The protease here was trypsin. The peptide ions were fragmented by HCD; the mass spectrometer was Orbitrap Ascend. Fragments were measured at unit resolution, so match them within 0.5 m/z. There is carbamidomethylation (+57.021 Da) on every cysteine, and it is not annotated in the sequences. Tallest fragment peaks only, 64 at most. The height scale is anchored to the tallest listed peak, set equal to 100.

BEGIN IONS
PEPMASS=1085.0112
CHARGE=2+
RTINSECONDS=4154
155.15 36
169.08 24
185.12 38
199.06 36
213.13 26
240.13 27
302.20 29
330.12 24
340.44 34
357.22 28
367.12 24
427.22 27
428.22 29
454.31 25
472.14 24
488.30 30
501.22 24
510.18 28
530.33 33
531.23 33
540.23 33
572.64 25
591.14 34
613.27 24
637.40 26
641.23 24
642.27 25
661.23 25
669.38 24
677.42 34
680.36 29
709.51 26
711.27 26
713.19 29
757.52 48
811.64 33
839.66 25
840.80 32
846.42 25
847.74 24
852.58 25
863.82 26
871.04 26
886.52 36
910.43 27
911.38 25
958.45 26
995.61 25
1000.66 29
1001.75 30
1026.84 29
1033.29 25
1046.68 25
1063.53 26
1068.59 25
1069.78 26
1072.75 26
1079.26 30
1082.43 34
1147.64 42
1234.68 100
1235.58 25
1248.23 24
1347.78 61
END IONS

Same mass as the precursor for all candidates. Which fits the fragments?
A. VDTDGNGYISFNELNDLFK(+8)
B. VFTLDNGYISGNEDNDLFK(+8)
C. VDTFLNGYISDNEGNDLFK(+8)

A

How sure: near certain
Interpreted peaks:
155.15	y1
302.20	y2
530.33	y4
757.52	y6
886.52	y7
1000.66	y8
1147.64	y9
1234.68	y10
1347.78	y11
488.30	b5
641.23	b7-H2O
642.27	b7-NH3
1235.58	y10 isotope